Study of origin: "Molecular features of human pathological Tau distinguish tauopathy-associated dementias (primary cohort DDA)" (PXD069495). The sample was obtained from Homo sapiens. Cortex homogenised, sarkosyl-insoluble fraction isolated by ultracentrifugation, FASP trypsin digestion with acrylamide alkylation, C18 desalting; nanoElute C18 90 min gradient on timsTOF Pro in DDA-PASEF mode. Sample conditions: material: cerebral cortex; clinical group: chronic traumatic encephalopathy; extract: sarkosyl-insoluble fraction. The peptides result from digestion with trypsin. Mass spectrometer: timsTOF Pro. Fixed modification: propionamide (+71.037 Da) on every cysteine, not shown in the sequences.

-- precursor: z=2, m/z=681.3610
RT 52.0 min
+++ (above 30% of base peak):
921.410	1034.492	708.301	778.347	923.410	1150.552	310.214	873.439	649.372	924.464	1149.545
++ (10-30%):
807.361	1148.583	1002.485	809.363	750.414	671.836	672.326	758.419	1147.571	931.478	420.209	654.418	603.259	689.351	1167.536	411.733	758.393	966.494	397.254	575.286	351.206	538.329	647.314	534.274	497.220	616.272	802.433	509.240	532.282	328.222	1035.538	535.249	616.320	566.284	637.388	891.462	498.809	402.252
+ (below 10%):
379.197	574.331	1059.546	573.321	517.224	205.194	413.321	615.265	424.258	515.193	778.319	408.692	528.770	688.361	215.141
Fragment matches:
- y4, 420.209
- y6 +CN, 708.301
- y7 +V, 807.361
- y8 +N, 921.410
- y9 +L, 1034.492
- y10 +I, 1147.571
- b2 +LT, 215.141
- b3 +I, 328.222
- b6 +LNV, 654.418
- y5-NH3, 517.224
- y9-NH3++, 509.240
- b3-H2O, 310.214
- b5-NH3, 538.329
- b6-NH3, 637.388
- y10 isotope, 1148.583
Peptide matches: {"LTILNVCNTGDK": "near certain, 99%"}
Modified residues: only the fixed ones | Elemental formula: C57H100N16O20S | Calculated monoisotopic mass: 1360.7021 Da | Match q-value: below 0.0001 | Observed mass: 1360.707 Da | Residues whose order the peaks leave open: L1-T2, C7-N8, T9-K12